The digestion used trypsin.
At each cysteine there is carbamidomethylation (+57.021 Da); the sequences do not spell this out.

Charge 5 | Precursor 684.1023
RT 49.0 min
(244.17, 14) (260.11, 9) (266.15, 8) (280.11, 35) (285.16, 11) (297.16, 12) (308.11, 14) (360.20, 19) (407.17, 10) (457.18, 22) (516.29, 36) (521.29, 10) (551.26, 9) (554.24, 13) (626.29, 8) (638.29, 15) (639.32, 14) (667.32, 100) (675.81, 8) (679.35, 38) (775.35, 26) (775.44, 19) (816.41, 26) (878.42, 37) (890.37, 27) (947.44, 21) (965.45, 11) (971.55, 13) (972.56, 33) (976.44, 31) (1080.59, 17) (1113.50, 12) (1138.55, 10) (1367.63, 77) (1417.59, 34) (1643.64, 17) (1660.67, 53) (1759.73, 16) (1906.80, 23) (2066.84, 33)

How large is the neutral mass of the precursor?
Subtract 1.00728 from the m/z and multiply the result by 5: 3415.475 Da.

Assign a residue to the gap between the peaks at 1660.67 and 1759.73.
gap=99.06; residue=valine (V); residue mass=99.07

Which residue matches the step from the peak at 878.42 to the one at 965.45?
The peaks are 87.03 apart, matching serine (S) with residue mass 87.03.

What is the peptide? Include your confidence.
{"N(deam)GFHPIPNSTNAVCFVNEGSCHCHYGVGQR": 0.90}

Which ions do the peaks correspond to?
260.11 [internal VC], 280.11 [internal CF-CO], 285.16 [internal NAV], 308.11 [internal CF], 360.20 [y3], 407.17 [internal VCF], 457.18 [b4], 516.29 [y5], 554.24 [b5], 626.29 [b12^2], 639.32 [a6], 667.32 [b6], 679.35 [y6], 816.41 [y7], 878.42 [b8], 947.44 [b9-H2O], 965.45 [b9], 976.44 [y8], 1113.50 [y9], 1417.59 [y12], 1643.64 [y14-NH3], 1660.67 [y14], 1759.73 [y15], 1906.80 [y16], 2066.84 [y17]

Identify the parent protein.
Uncharacterized protein (A0A5K4FAK2), residues 268 to 297.